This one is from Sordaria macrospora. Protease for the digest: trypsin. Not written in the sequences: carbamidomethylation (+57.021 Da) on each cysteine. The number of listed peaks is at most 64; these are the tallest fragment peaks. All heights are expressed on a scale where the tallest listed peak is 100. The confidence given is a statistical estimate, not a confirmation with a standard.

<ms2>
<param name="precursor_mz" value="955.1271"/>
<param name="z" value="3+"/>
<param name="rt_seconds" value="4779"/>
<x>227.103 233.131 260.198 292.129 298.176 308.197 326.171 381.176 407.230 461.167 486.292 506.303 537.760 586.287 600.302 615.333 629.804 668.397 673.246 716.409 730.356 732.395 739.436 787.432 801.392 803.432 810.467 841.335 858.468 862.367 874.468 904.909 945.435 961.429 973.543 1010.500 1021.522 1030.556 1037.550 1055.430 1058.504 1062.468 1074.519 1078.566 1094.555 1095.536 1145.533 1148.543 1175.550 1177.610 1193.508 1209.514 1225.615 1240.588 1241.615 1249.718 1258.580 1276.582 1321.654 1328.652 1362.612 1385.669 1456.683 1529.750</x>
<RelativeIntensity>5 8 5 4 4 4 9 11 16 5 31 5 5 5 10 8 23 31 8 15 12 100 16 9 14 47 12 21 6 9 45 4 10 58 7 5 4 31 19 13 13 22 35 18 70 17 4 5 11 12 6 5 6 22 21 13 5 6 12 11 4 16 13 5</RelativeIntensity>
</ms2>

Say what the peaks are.
260.198,y2 +LK
407.230,y3 +M(ox)
506.303,y4 +V
732.395,y6 +PE
803.432,y7 +A
874.468,y8 +A
1037.550,y9 +Y
1094.555,y10 +G
1241.615,y11 +F
1328.652,y12 +S
1385.669,y13 +G
862.367,b7
961.429,b8 +V
1074.519,b9 +L
537.760,b9^2
1175.550,b10 +T
668.397,y6-CH4SO
739.436,y7-CH4SO
810.467,y8-CH4SO
1030.556,y10-CH4SO
1258.580,b11-H2O
629.804,b11-H2O^2
904.909,b17-H2O^2
233.131,a2
227.103,int(PE)
292.129,int(GSF)
326.171,int(PEV)
586.287,int(PEVM(ox)L)

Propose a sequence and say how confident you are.
M(ox)LDNKDEVLTTMAGSFGYAAPEVM(ox)LK
Certainty: 0.99

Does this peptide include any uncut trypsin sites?
Cleavage did not occur after K5; the total is 1.

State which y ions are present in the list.
y2, y3, y4, y6, y7, y8, y9, y10, y11, y12 and y13.

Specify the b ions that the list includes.
b7, b8, b9 and b10.

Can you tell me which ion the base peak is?
Identity of m/z 732.395: y6 - the last 6 residues (PEVMLK), charge 1+.